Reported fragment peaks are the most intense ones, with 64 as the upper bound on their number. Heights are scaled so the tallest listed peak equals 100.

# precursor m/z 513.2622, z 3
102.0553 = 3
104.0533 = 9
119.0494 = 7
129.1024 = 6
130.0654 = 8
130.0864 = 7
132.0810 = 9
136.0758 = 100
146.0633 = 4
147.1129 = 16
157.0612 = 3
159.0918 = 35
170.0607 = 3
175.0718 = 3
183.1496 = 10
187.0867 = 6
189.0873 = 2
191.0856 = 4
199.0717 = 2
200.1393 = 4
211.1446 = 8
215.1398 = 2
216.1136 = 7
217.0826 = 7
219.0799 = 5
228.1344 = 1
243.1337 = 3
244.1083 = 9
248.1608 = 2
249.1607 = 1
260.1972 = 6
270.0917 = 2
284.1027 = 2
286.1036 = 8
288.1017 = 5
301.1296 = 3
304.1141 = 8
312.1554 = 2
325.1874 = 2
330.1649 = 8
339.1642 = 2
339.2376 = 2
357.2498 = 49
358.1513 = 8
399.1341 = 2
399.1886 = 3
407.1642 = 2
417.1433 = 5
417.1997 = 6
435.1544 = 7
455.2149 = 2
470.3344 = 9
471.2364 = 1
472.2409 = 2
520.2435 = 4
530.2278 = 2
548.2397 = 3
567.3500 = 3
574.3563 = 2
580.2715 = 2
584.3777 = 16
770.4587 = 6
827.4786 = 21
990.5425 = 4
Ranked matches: {"MSSELYGWNLPLK": "99%"}
Mods: none | Formula: C71H108N16O20S | Calculated monoisotopic mass: 1536.7647 Da | Mass error: +0.1 ppm | Explained intensity: 88% | Cleavages seen: 10 of 12 | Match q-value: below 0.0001 | Source protein: 6-phosphogluconate dehydrogenase, NAD(+)-dependent, decarboxylating (gntZ, P12013) | Protein positions: 342-354 | Order not shown by the fragments: M1-S2, S3-E4
Peak annotations: {"y1 +K": 147.1129, "y2 +L": 260.1972, "y3 +P": 357.2498, "y4 +L": 470.3344, "y5 +N": 584.3777, "y6 +W": 770.4587, "y7 +G": 827.4786, "y8 +Y": 990.5425, "b2 +MS": 219.0799, "b4 +SE": 435.1544, "b5 +L": 548.2397, "y1-H2O": 129.1024, "y1-NH3": 130.0864, "y3-H2O": 339.2376, "y5-NH3": 567.3500, "b3-H2O": 288.1017, "b4-H2O": 417.1433, "b5-H2O": 530.2278, "a2": 191.0856, "a5": 520.2435, "SS-H2O internal": 157.0612, "SS internal": 175.0718, "LP-CO internal": 183.1496, "SE-CO internal": 189.0873, "SE-H2O internal": 199.0717, "NL-CO internal": 200.1393, "LP internal": 211.1446, "EL-CO internal": 215.1398, "GW-CO internal": 216.1136, "SE internal": 217.0826, "NL internal": 228.1344, "EL internal": 243.1337, "GW internal": 244.1083, "SSE-H2O internal": 286.1036, "WN internal": 301.1296, "SSE internal": 304.1141, "SEL-H2O internal": 312.1554, "NLP internal": 325.1874, "SEL internal": 330.1649, "GWN internal": 358.1513, "SSEL internal": 417.1997, "GWNL internal": 471.2364, "imm E": 102.0553, "imm M": 104.0533, "imm Y": 136.0758, "imm W": 159.0918}

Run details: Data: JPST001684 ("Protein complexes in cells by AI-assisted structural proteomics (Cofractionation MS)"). Species: Bacillus subtilis subsp. subtilis str. 168. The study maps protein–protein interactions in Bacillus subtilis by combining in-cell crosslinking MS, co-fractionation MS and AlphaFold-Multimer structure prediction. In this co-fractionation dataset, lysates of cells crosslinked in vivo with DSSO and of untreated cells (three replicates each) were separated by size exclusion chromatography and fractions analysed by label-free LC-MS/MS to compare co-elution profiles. Sample conditions: strain: 168. The digestion used trypsin. Note that the instrument was Q Exactive.